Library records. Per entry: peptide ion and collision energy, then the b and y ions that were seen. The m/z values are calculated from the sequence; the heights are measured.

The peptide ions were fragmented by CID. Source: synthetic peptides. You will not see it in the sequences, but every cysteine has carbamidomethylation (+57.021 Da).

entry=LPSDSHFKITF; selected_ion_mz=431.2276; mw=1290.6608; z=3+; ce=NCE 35
166.086 : 15 y1
211.144 : 4 b2
267.134 : 9 y2
319.151 : 3 b6++
380.218 : 2 y3
396.724 : 1 y6++
413.203 : 25 b4
440.240 : 13 y7++
456.732 : 2 b8++
497.753 : 2 y8++
500.235 : 1 b5
508.313 : 3 y4
541.269 : 28 y9++
563.798 : 35 b10++
589.796 : 100 y10++
655.381 : 4 y5

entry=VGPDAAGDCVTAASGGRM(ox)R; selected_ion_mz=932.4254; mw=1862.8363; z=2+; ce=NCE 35
591.279 : 36 y11++
683.299 : 18 b8
748.341 : 100 y15++
1181.551 : 27 y11

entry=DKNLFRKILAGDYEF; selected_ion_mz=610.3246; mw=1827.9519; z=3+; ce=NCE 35
458.192 : 2 y3
508.306 : 2 b8++
528.274 : 3 y9++
564.848 : 3 b9++
573.219 : 3 y4
600.367 : 1 b10++
628.877 : 2 b11++
686.391 : 7 b12++
767.922 : 30 b13++
793.422 : 6 y13++
832.444 : 100 b14++